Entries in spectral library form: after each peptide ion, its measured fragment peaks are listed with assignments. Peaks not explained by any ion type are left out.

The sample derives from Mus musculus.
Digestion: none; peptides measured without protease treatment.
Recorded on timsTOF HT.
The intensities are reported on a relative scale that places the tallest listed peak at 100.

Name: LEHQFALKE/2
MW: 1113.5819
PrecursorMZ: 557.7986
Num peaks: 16
276.157 32 y2
362.179 22 b3-H2O
380.189 52 b3
395.166 21 EHQ internal
428.225 23 y7-NH3^2
436.738 45 y7^2
484.231 31 HQFA internal
484.268 33 b8^2
492.248 19 y8-H2O^2
607.347 22 y5
655.327 33 b5
717.398 23 y6-H2O
726.354 65 b6
735.401 100 y6
811.449 24 a7
839.439 45 b7
Confidence in the match: high